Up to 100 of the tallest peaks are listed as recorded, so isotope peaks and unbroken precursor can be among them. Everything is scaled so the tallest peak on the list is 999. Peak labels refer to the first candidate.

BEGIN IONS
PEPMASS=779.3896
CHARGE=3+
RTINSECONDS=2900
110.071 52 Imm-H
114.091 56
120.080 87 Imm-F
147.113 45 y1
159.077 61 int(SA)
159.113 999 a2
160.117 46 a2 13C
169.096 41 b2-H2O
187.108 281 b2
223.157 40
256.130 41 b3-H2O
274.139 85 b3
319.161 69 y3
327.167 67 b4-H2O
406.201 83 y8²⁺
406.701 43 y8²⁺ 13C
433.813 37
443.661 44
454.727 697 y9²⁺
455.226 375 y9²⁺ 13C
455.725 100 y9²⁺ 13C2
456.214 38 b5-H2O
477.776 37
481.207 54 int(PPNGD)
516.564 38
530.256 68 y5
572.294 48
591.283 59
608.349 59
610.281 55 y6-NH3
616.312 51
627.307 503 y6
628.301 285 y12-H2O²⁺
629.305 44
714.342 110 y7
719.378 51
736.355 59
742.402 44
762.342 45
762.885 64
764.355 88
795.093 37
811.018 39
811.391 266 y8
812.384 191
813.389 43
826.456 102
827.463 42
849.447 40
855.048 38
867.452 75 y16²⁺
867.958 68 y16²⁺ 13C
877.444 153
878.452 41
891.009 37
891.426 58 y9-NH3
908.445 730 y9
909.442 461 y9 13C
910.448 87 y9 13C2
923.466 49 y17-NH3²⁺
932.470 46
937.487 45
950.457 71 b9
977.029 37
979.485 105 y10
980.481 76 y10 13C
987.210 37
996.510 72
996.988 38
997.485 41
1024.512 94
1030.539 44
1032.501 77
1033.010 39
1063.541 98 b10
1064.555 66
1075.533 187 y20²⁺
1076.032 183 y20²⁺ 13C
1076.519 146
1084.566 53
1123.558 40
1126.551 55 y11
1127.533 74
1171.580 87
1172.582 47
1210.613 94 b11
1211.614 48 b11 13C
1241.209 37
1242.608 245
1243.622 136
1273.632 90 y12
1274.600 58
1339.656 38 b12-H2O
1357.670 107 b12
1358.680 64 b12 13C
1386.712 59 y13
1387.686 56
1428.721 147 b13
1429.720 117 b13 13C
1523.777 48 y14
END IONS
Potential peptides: {"SVSAEEPLHLFFAPPSPPNGDK": 0.99}
Modifications: none
Theoretical neutral mass: 2335.1485 Da
Precursor error: -0.6 ppm
Share of listed intensity explained: 70%
Backbone bonds with an ion: 15 of 21

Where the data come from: Conditions of this sample: run type: standard. Fragmentation used: HCD. The sample consists of synthetic peptides.